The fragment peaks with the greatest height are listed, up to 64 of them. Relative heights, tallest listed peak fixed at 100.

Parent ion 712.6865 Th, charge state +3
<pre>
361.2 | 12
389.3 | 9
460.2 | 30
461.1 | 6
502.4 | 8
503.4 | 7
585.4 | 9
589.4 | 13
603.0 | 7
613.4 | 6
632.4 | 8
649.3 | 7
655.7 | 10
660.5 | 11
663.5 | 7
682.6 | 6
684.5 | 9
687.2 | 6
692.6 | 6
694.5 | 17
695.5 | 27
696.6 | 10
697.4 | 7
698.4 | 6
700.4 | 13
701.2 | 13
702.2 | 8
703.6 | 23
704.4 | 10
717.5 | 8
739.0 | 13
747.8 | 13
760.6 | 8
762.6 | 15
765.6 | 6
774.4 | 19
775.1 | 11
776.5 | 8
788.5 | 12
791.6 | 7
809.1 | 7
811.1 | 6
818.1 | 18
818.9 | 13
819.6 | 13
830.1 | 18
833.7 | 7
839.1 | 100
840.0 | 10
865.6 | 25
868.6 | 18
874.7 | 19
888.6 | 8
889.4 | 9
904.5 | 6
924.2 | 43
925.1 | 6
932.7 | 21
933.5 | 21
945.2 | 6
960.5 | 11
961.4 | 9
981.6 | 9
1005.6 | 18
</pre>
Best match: SC(cam)LVPNQGYLSEAGASLVDR (90%)
Mods: carbamidomethylation on C2 | Formula: C90H146N26O32S | Precursor mass error: +2.8 ppm
Fragment matches: 361.2 b3+, 389.3 y3+, 460.2 b4+, 461.1 b4+ 13C, 502.4 y4+, 589.4 y5+, 660.5 y6+, 700.4 y7-NH3+, 717.5 y7+, 739.0 b14++, 774.4 b15++, 788.5 y8+, 809.1 b16-H2O++, 818.1 b16++, 839.1 y16++, 865.6 b17-H2O++, 874.7 b17++, 888.6 y17++, 924.2 b18++, 945.2 y18++, 981.6 b19++

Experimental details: Organism: Magallana gigas. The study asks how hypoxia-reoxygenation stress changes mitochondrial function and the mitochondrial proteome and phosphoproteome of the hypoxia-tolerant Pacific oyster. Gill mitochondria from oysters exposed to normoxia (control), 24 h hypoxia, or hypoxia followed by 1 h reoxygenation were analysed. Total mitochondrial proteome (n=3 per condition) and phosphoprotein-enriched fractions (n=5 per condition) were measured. Proteins were cut into peptides with trypsin. Low-resolution MS/MS; allow 0.5 m/z on fragment masses.